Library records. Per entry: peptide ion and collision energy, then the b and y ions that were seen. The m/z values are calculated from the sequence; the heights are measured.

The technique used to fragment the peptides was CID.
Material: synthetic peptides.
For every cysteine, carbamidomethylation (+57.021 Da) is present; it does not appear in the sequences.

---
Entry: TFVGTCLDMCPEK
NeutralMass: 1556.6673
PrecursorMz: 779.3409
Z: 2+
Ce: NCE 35
masses: [655.283, 1210.490, 1052.421, 533.239, 664.279, 373.208, 892.390, 1309.558, 894.403, 1185.474, 1153.469, 605.749, 666.292, 1025.443, 249.123, 348.192, 728.817, 1411.569, 506.261, 405.213, 446.699, 577.238, 390.157]
heights: [999, 690, 381, 272, 254, 218, 218, 200, 164, 164, 145, 127, 127, 127, 91, 91, 73, 73, 54, 36, 36, 36, 18]
assignment: ["y11^2+", "y10", "y8", "y4", "y5", "y3", "y7", "y11", "b8", "b10", "y9", "y10^2+", "b6", "b9", "b2", "b3", "y12^2+", "b12", "b5", "b4", "y7^2+", "y9^2+", "y6^2+"]

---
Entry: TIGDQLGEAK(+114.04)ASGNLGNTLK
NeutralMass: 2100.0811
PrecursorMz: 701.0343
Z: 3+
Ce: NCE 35
masses: [943.982, 737.386, 903.489, 532.309, 644.354, 816.457, 974.527, 915.471, 793.928, 215.139, 608.836, 628.330, 645.393, 857.958, 728.855, 759.436, 643.323, 785.397, 814.394, 387.187, 515.246, 564.288, 671.833, 685.352, 870.929, 885.431, 977.995, 361.245, 475.287, 599.807, 921.453]
heights: [999, 130, 110, 100, 90, 90, 90, 80, 60, 50, 50, 50, 50, 50, 40, 40, 30, 30, 30, 20, 20, 20, 20, 20, 20, 20, 20, 10, 10, 10, 10]
assignment: ["y18^2+", "y14^2+", "y9", "y5", "y12^2+", "y8", "y10", "y17^2+", "y15^2+", "b2", "y11^2+", "b6", "y6", "y16^2+", "b14^2+", "y7", "b12^2+", "b15^2+", "b8", "b4", "b5", "b10^2+", "b13^2+", "b7", "b17^2+", "b9", "b19^2+", "y3", "y4", "b11^2+", "b18^2+"]

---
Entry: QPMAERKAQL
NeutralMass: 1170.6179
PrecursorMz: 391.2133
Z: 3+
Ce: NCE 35
masses: [408.240, 372.722, 473.761, 308.200, 520.769, 522.287]
heights: [999, 315, 210, 105, 105, 53]
assignment: ["y7^2+", "y6^2+", "y8^2+", "y5^2+", "b9^2+", "y9^2+"]

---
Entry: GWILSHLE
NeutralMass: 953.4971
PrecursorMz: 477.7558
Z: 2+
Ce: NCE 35
masses: [711.404, 598.320, 244.108, 357.192, 485.235, 470.276, 398.203, 807.451, 557.308, 694.367, 261.145, 356.205, 449.245, 148.060, 243.121, 347.687, 404.229]
heights: [999, 979, 889, 589, 410, 190, 110, 110, 70, 70, 60, 60, 40, 30, 10, 10, 10]
assignment: ["y6", "y5", "b2", "b3", "y4", "b4", "y3", "b7", "b5", "b6", "y2", "y6^2+", "y7^2+", "y1", "y4^2+", "b6^2+", "b7^2+"]

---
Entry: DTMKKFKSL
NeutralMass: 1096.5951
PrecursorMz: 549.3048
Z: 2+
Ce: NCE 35
masses: [491.791, 440.241, 441.267, 622.392, 750.487, 483.758, 751.381, 879.476, 219.134, 494.297, 604.312, 881.528, 375.747, 347.229, 217.082, 476.217, 302.660, 348.122]
heights: [999, 879, 310, 300, 270, 260, 220, 130, 120, 120, 100, 100, 70, 60, 50, 50, 20, 20]
assignment: ["y8^2+", "b7^2+", "y7^2+", "y5", "y6", "b8^2+", "b6", "b7", "y2", "y4", "b5", "y7", "y6^2+", "y3", "b2", "b4", "b5^2+", "b3"]

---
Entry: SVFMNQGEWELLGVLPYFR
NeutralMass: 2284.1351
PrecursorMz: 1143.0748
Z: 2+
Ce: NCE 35
masses: [695.388, 582.303, 851.477, 1590.762, 1703.846, 964.561, 1077.646, 1434.672, 789.919, 794.456, 1050.025, 1578.832, 1392.767, 1206.688, 696.887, 1079.462, 1208.504, 1321.588, 1800.899, 1491.694, 707.318, 893.382, 976.490, 1820.933, 485.251, 1099.559, 1706.890]
heights: [999, 529, 450, 310, 170, 130, 110, 100, 80, 70, 70, 70, 60, 50, 40, 40, 40, 40, 40, 30, 20, 20, 20, 20, 10, 10, 10]
assignment: ["y5", "y4", "y7", "b14", "b15", "y8", "y9", "b12", "y13^2+", "y6", "y17^2+", "y13", "y11", "y10", "y11^2+", "b9", "b10", "b11", "b16", "b13", "b6", "b8", "y16^2+", "y15", "y3", "y18^2+", "y14"]

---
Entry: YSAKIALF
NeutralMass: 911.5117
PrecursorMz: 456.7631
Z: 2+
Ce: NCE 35
masses: [747.440, 662.424, 166.086, 251.103, 374.224, 634.356, 749.456, 279.170, 591.386, 450.235, 563.319, 350.207, 317.682, 322.140]
heights: [999, 589, 460, 250, 190, 190, 150, 140, 90, 50, 50, 30, 20, 10]
assignment: ["b7", "y6", "y1", "b2", "b7^2+", "b6", "y7", "y2", "y5", "b4", "b5", "y3", "b6^2+", "b3"]

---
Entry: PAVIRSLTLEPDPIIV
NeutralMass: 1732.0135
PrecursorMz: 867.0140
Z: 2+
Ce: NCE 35
masses: [808.475, 951.599, 1080.641, 653.387, 782.429, 1292.721, 751.932, 646.864, 737.467, 838.515, 441.307, 782.969, 996.561, 537.351, 695.390, 1502.858, 540.824, 589.351, 895.513, 1352.778, 381.250, 1196.677, 676.893, 1177.694, 1465.862]
heights: [999, 879, 819, 500, 450, 440, 420, 230, 230, 220, 160, 130, 100, 80, 70, 40, 30, 30, 30, 30, 20, 20, 10, 10, 10]
assignment: ["b15^2+", "b9", "b10", "y6", "y7", "b12", "b14^2+", "b12^2+", "b7", "b8", "y4", "y14^2+", "y9", "b5", "b13^2+", "b14", "b10^2+", "b11^2+", "y8", "y12", "b4", "y11", "y12^2+", "b11", "y13"]

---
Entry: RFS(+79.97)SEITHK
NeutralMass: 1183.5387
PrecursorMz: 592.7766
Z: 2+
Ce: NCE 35
masses: [498.303, 471.175, 519.724, 714.378, 687.250, 800.334, 385.219, 304.177, 881.376, 284.172, 558.207, 1038.440, 627.346, 901.382, 451.194, 514.726, 314.177, 344.129, 357.693, 1028.445, 400.671]
heights: [999, 300, 280, 270, 230, 230, 210, 200, 140, 120, 110, 100, 80, 60, 50, 50, 30, 30, 30, 30, 20]
assignment: ["y4", "b3", "b8^2+", "y6", "b5", "b6", "y3", "b2", "y7", "y2", "b4", "b8", "y5", "b7", "b7^2+", "y8^2+", "y5^2+", "b5^2+", "y6^2+", "y8", "b6^2+"]

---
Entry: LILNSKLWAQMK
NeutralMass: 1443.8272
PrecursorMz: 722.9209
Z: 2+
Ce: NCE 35
masses: [609.837, 663.328, 776.412, 1218.666, 991.539, 1105.582, 477.249, 666.379, 553.295, 904.507, 782.513, 968.593, 1167.688, 1298.729, 669.429, 1039.630, 278.153, 227.175, 496.273, 649.868, 406.212, 541.334, 584.348, 340.259, 388.710, 454.302, 452.757, 391.760, 520.319]
heights: [999, 340, 340, 250, 240, 220, 180, 180, 170, 160, 140, 110, 110, 90, 80, 80, 70, 50, 50, 50, 40, 40, 40, 30, 30, 30, 20, 10, 10]
assignment: ["y10^2+", "y5", "y6", "y10", "y8", "y9", "y4", "y11^2+", "y9^2+", "y7", "b7", "b8", "b10", "b11", "b6", "b9", "y2", "b2", "y8^2+", "b11^2+", "y3", "b5", "b10^2+", "b3", "y6^2+", "b4", "y7^2+", "b7^2+", "b9^2+"]

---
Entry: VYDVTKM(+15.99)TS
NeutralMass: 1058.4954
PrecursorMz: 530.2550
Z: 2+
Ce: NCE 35
masses: [797.371, 477.734, 583.276, 263.139, 378.166, 477.234, 682.344, 482.228, 853.412, 578.282, 427.210, 706.377, 954.460, 207.098, 354.133, 480.721, 960.434]
heights: [999, 762, 508, 372, 356, 271, 254, 220, 220, 119, 102, 102, 102, 85, 68, 51, 51]
assignment: ["y7", "b8^2+", "y5", "b2", "b3", "b4", "y6", "y4", "b7", "b5", "b7^2+", "b6", "b8", "y2", "y3", "y8^2+", "y8"]

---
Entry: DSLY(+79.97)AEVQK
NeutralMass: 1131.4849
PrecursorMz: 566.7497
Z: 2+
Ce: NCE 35
masses: [465.720, 817.349, 574.320, 559.180, 374.240, 930.433, 503.282, 509.236, 858.328, 986.387, 275.171, 759.260, 316.150, 630.217, 203.066, 287.663]
heights: [999, 979, 410, 300, 160, 150, 140, 120, 120, 120, 80, 80, 50, 50, 40, 10]
assignment: ["y7^2+", "y6", "y5", "b4", "y3", "y7", "y4", "y8^2+", "b7", "b8", "y2", "b6", "b3", "b5", "b2", "y5^2+"]